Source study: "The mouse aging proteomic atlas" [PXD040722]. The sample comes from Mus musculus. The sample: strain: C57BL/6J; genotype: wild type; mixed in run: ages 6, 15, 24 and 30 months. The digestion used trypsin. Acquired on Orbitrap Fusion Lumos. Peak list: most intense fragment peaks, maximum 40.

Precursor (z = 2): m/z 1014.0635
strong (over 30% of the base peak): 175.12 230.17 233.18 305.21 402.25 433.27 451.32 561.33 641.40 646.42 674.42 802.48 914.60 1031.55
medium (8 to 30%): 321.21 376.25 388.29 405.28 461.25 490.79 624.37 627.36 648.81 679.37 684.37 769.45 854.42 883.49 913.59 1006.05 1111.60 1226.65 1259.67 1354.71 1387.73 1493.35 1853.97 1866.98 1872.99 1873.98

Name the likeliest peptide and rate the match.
{"[TMTpro]-QQIQNDLNQW[Trp->Kynurenin]K[TMTpro]": "90%"}

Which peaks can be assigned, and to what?
tag ion = 305.21 | a1+ = 405.28 | b1+ = 433.27 | y1+ = 451.32 | b2+ = 561.33 | y2-NH3+ = 624.37 | y2+ = 641.40 | a3+ = 646.42 | b3+ = 674.42 | y3+ = 769.45 | b4+ = 802.48 | y4+ = 883.49 | b6+ = 1031.55